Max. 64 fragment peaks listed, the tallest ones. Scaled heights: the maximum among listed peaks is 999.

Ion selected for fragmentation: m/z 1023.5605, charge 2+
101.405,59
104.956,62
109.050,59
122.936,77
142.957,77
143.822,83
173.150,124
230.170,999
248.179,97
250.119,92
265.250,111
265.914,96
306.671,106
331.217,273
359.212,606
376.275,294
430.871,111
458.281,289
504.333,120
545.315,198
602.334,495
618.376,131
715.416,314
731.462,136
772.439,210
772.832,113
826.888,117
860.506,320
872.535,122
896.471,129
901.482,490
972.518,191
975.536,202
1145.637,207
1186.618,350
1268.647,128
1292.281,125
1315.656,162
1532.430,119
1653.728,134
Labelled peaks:
ion	m/z
tag ion	230.170
b1	359.212
b4	602.334
b7	901.482
b10	1186.618
y5	860.506
b5	715.416
y1	376.275
b2	458.281
a1	331.217
b6	772.439
y8	1145.637
y6	975.536
b3	545.315
b8	972.518
b11	1315.656
y4	731.462
y3	618.376
y2	504.333
Top candidate: [TMT6plex]-EVSGLGEAVDELNQK[TMT6plex]
Estimated confidence: high, 99%
Modified residues: a TMT 6/10/11-plex tag on the N-terminus and a TMT 6/10/11-plex tag on K15; Elemental formula: C82[13C]8H150N20[15N]2O31; Monoisotopic mass: 2045.1046 Da; Intensity explained: 74%; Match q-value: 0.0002; Source protein: Nesprin-1 (SYNE1, A0A8C0SWQ7); Protein positions: 4722-4736; Order not fixed by the main ion series: none

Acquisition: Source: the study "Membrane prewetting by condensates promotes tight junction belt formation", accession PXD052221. Sample: Canis lupus familiaris. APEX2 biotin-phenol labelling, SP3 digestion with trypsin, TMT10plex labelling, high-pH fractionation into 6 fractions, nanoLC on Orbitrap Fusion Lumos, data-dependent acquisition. Recorded for this sample: strain: MDCK-II. The proteins underwent trypsin digestion. Data acquired on Orbitrap Fusion Lumos.